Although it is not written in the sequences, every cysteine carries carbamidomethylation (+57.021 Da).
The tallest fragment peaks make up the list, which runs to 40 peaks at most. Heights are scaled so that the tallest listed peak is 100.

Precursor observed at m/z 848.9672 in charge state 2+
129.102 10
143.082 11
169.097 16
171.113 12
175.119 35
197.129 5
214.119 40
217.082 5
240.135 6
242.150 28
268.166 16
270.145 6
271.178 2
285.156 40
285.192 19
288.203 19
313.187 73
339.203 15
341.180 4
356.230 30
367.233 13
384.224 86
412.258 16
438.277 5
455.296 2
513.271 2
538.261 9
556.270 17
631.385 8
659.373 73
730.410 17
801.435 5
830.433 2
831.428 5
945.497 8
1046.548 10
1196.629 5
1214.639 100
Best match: AAAVAVPATGSAAPATTAAK
Chance of being right: 99%
Modified residues: none
Calculated monoisotopic mass: 1695.9155 Da
Explained intensity: 78%
Cleavages seen: 9 of 19
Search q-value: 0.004
Protein: Transmembrane protein (LMXM_09_0790, E9AMT0)
Protein positions: 641-660
Species: Leishmania mexicana
Measured neutral mass: 1695.920 Da
Assigned peaks:
  659.373 y7+
  730.410 y8+
  945.497 y11+
  1046.548 y12+
  1214.639 y14+
  143.082 b2+
  214.119 b3+
  313.187 b4+
  384.224 b5+
  129.102 y1-H2O+
  271.178 y3-H2O+
  1196.629 y14-H2O+
  285.192 a4+
  356.230 a5+
  169.097 PA internal
  171.113 AV internal
  197.129 VP internal
  240.135 AAP internal
  242.150 AAV internal
  268.166 AVP internal
  270.145 PAT internal
  339.203 AVPA internal
  341.180 APAT internal
  367.233 VAVP internal

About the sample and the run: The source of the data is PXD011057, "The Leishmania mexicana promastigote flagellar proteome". Sample from Leishmania mexicana MHOM/GT/2001/U1103. Experimental condition: run type: fraction series; time: promastigote stage; material: deflagellated cell bodies; extract: detergent-soluble (1% octylglucoside supernatant); fraction: gel slice 3. The protein sample was treated with trypsin for digestion. Acquired on Q Exactive.